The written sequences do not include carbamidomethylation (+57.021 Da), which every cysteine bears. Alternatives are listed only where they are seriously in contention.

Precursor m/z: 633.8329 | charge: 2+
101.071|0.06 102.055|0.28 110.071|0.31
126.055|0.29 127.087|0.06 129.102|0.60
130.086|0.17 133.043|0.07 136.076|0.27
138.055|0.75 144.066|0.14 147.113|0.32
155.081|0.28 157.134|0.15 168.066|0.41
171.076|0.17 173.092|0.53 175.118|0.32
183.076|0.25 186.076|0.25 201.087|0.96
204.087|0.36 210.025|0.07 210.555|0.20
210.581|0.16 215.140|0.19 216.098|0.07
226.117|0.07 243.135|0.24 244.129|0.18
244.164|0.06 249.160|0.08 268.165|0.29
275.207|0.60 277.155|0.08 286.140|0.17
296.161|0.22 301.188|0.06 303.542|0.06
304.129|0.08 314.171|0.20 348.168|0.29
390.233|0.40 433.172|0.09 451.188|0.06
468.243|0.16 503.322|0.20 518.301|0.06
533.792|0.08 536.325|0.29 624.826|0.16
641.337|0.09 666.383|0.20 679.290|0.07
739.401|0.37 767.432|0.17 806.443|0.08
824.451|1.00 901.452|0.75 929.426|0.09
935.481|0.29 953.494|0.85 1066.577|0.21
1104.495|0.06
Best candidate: EAIEGTYIDKK 99%
PTMs: none; Error: +0.7 ppm; Protein match: Small ribosomal subunit protein uS17 (RPS11, P62280); Location: 49-59; Observed mass: 1265.651 Da
Ion assignments:
101.071|0.06(n/a) 102.055|0.28(a1) 110.071|0.31(n/a)
126.055|0.29(n/a) 127.087|0.06(n/a) 129.102|0.60(y1-H2O)
130.086|0.17(y1-NH3) 133.043|0.07(n/a) 136.076|0.27(imm(Y))
138.055|0.75(n/a) 144.066|0.14(n/a) 147.113|0.32(y1)
155.081|0.28(n/a) 157.134|0.15(n/a) 168.066|0.41(n/a)
171.076|0.17(n/a) 173.092|0.53(a2) 175.118|0.32(n/a)
183.076|0.25(b2-H2O) 186.076|0.25(n/a) 201.087|0.96(b2)
204.087|0.36(n/a) 210.025|0.07(n/a) 210.555|0.20(n/a)
210.581|0.16(n/a) 215.140|0.19(internal-IE-CO) 216.098|0.07(n/a)
226.117|0.07(n/a) 243.135|0.24(internal-IE) 244.129|0.18(internal-DK)
244.164|0.06(n/a) 249.160|0.08(internal-YI-CO) 268.165|0.29(n/a)
275.207|0.60(y2) 277.155|0.08(internal-YI) 286.140|0.17(n/a)
296.161|0.22(b3-H2O) 301.188|0.06(n/a) 303.542|0.06(n/a)
304.129|0.08(n/a) 314.171|0.20(b3) 348.168|0.29(n/a)
390.233|0.40(y3) 433.172|0.09(n/a) 451.188|0.06(n/a)
468.243|0.16(y8-H2O 2+) 503.322|0.20(y4) 518.301|0.06(n/a)
533.792|0.08(y9 2+) 536.325|0.29(n/a) 624.826|0.16(parent-H2O 2+)
641.337|0.09(n/a) 666.383|0.20(y5) 679.290|0.07(n/a)
739.401|0.37(n/a) 767.432|0.17(y6) 806.443|0.08(y7-H2O)
824.451|1.00(y7) 901.452|0.75(n/a) 929.426|0.09(n/a)
935.481|0.29(y8-H2O) 953.494|0.85(y8) 1066.577|0.21(y9)
1104.495|0.06(n/a)

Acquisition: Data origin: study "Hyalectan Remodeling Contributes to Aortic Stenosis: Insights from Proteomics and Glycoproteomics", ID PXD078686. In terms of species, the sample is from Homo sapiens. Recorded for this sample: material: aortic valve leaflet; extract: 4 M guanidine hydrochloride extract (core matrisome), deglycosylated. The proteins had been digested by trypsin. The instrument in this experiment was Q Exactive HF; ions were fragmented by HCD.